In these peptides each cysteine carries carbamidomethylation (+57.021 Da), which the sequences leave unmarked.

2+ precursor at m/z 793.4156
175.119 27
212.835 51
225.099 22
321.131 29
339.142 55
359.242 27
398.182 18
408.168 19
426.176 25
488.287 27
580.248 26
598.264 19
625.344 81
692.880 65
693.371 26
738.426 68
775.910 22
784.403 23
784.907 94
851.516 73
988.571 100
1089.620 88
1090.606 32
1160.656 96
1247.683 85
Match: SNHSATHLLHEALR
P(correct): 99%
Modified residues: none
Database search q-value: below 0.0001
Protein's organism: Brucella abortus
Measured neutral mass: 1584.817 Da
Fragment matches: 175.119 = y1 | 225.099 = HS internal | 321.131 = b3-H2O | 339.142 = b3 | 359.242 = y3 | 398.182 = a4 | 408.168 = b4-H2O | 426.176 = b4 | 488.287 = y4 | 580.248 = b6-H2O | 598.264 = b6 | 625.344 = y5 | 692.880 = y12^2 | 738.426 = y6 | 784.403 = precursor-H2O^2 | 784.907 = precursor-NH3^2 | 851.516 = y7 | 988.571 = y8 | 1089.620 = y9 | 1160.656 = y10 | 1247.683 = y11

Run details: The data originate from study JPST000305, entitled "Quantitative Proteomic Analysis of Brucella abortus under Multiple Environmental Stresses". The sample was taken from Brucella abortus. Conditions of this sample: strain: 104-M; material: cells. The digestion used trypsin. Measured on Q Exactive.